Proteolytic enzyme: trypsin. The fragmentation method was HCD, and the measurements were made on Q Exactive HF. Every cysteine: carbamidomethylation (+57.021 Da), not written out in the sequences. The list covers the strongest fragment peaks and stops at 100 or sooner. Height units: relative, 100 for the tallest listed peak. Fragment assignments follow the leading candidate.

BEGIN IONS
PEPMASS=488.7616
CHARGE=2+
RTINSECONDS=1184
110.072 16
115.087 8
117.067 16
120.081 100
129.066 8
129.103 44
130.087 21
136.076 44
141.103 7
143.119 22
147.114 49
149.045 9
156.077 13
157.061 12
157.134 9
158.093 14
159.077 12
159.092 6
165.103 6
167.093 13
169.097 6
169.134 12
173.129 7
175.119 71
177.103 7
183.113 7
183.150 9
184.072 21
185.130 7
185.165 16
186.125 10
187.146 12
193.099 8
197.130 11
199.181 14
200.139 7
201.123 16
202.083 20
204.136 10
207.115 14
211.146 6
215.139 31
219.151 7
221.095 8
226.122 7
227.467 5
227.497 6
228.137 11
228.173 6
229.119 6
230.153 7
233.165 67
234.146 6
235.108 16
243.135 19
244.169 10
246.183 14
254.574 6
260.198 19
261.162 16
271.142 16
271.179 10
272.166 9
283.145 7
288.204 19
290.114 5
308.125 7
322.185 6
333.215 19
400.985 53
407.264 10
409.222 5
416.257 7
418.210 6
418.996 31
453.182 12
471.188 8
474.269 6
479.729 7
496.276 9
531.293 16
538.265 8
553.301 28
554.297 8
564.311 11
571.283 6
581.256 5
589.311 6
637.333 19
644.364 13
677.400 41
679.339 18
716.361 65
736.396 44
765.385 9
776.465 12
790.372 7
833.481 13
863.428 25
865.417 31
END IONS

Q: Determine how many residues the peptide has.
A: Residue count: 8.

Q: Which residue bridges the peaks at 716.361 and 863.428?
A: The peaks are 147.067 apart, matching phenylalanine (F) with residue mass 147.068.

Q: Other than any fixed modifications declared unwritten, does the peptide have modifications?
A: No, there is none to report.

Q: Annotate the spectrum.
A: {"147.114": "y1+ +K", "246.183": "y2+ +V", "333.215": "y3+ +S", "496.276": "y4+ +Y", "553.301": "y5+ +G", "716.361": "y6+ +Y", "863.428": "y7+ +F", "261.162": "b2+ +LF", "129.103": "y1-H2O+", "130.087": "y1-NH3+", "228.173": "y2-H2O+", "233.165": "a2+", "290.114": "GYS-H2O internal", "308.125": "GYS internal", "471.188": "YGYS internal", "120.081": "immonium F", "136.076": "immonium Y"}

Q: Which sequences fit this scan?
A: LFYGYSVK
Confidence: 99%